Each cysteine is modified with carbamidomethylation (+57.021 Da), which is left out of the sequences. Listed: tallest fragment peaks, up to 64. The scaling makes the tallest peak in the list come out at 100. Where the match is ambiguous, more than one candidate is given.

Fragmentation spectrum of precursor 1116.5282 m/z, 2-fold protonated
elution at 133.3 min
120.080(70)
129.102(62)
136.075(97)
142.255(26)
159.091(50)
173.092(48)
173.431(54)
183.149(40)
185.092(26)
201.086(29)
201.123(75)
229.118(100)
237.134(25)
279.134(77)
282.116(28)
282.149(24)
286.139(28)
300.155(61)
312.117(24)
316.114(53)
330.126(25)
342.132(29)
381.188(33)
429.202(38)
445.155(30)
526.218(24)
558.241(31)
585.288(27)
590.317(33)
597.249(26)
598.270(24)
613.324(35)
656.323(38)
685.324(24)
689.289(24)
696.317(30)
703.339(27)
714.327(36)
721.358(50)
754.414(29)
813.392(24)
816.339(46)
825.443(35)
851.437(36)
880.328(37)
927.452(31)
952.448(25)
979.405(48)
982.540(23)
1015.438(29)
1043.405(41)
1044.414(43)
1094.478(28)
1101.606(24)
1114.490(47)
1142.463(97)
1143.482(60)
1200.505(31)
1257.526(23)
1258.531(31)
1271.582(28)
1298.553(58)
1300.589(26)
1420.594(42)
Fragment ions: none made
Peptide candidates: unassigned
Measured neutral mass: 2231.042 Da

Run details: Proteins were cut into peptides with trypsin. Spectra were recorded on Orbitrap Fusion using HCD fragmentation.